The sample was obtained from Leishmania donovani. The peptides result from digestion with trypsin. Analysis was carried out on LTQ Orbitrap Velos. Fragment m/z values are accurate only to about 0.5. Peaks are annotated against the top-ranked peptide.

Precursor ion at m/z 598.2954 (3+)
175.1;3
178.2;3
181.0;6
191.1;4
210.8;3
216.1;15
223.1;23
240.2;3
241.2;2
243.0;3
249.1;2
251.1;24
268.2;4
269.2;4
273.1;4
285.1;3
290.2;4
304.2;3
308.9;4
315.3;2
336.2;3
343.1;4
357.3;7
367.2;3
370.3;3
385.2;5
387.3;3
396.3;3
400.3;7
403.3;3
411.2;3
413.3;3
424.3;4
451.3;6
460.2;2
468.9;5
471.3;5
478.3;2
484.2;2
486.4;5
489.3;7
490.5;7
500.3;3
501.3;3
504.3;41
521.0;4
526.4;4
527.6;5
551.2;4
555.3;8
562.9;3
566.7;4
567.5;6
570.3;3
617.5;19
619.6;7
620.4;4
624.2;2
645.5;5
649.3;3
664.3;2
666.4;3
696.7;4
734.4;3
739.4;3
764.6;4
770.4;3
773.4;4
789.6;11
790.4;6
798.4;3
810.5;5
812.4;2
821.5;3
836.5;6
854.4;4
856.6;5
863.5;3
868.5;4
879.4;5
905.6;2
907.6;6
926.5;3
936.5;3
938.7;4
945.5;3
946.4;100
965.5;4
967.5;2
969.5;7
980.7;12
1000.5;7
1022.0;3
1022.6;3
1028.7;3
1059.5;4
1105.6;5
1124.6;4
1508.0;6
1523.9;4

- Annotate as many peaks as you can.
  175.1 → y1 +R
290.2 → y2 +D
403.3 → y3 +I
504.3 → y4 +T
617.5 → y5 +I
868.5 → y7 +NH
789.6 → y14++
216.1 → b2 +SQ
489.3 → b5 +GES
812.4 → b8 +DHA

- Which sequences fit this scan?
  SQGESDHAINHITIDR
Probability: 0.99

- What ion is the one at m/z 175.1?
  m/z 175.1: y1, the last residue (R), charge 1+.

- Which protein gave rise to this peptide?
  40S ribosomal protein S21, putative (LDBPK_110780, E9BAR6), residues 186 to 201; number of other genes with the same peptide: 3.